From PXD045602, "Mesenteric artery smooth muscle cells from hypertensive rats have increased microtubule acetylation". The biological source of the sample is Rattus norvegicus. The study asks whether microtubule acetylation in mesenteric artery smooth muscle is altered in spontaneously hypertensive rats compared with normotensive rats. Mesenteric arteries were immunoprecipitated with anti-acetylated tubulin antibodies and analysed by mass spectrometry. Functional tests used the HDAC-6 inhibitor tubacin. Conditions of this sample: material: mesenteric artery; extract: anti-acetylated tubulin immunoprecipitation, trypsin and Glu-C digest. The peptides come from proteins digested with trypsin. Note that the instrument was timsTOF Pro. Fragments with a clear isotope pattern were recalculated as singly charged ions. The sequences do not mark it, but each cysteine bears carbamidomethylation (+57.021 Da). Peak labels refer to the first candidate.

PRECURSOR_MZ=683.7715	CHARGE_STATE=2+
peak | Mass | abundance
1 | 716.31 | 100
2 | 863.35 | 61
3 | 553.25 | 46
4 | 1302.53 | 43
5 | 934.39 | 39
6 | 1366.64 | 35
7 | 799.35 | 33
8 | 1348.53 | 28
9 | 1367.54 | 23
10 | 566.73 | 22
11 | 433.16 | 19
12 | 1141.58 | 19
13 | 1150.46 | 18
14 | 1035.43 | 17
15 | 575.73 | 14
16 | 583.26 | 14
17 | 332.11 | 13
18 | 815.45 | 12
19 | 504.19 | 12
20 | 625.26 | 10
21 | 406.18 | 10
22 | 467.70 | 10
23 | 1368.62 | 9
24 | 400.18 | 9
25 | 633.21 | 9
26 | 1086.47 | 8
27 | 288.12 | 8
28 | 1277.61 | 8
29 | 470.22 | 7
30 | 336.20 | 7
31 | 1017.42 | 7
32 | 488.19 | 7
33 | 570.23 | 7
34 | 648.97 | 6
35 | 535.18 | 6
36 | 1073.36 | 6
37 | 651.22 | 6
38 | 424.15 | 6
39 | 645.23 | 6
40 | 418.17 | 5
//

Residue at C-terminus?
Arginine, i.e. R.

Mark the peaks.
716.31 -> y5 | 863.35 -> y6 | 553.25 -> y4 | 934.39 -> y7 | 799.35 -> y6-CH4SO | 566.73 -> y9-H2O^2 | 433.16 -> b4 | 1150.46 -> y9 | 1035.43 -> y8 | 575.73 -> y9^2 | 332.11 -> b3 | 504.19 -> b5 | 406.18 -> y3 | 467.70 -> y7^2 | 633.21 -> b6-H2O | 1086.47 -> y9-CH4SO | 288.12 -> DTA internal | 1017.42 -> y8-H2O | 651.22 -> b6

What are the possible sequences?
SEDTAM[+15.9949]YFCAR
Conf.: 0.99

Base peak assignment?
At m/z 716.31 the ion is y5, which denotes the last 5 residues (YFCAR), charge 1+.

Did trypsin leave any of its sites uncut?
None.

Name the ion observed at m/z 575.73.
The ion y9^2 gives the peak at m/z 575.73; it corresponds to the last 9 residues (DTAMYFCAR), charge 2+.

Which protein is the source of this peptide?
Ig-like domain-containing protein (ENSRNOG00000062682, A0A8I6AKK2), residues 88 to 98.